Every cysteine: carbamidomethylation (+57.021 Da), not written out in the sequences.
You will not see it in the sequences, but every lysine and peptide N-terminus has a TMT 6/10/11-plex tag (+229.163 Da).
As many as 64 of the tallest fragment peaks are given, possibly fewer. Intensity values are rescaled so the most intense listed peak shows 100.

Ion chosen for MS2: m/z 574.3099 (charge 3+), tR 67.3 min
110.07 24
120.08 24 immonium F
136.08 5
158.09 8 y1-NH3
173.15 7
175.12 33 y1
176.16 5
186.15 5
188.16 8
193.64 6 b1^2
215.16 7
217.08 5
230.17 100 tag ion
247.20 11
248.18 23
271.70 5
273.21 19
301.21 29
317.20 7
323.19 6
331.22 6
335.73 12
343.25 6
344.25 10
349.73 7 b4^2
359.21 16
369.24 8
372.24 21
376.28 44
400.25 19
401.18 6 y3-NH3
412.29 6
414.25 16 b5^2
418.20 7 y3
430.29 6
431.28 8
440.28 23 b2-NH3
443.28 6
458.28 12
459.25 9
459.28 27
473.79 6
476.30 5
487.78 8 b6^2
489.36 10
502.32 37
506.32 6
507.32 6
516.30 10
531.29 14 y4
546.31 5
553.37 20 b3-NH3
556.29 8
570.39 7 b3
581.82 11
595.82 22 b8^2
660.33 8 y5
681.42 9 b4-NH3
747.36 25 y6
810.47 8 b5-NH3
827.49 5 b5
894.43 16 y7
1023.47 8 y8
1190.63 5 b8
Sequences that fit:
1. RALQEFSELNER | 99%
Modified residues: only the fixed ones | Chemical formula: C71[13C]4H122N21[15N]O24 | Precursor error: -1.6 ppm | Matched intensity: 44% | Protein: Serine/threonine-protein kinase MRCK beta (Cdc42bpb, Q7TT50) | Protein positions: 572-583 | Organism: Mus musculus | Neutral mass: 1719.908 Da

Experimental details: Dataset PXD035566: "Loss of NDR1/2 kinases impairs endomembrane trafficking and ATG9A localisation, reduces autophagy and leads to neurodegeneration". organism=Mus musculus. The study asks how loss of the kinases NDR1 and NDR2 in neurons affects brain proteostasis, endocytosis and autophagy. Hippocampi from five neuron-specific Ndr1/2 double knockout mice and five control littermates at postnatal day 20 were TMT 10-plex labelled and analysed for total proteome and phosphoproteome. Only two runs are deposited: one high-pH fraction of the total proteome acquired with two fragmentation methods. The peptides come from proteins digested with trypsin. Instrument: Orbitrap Eclipse (fragmentation by HCD).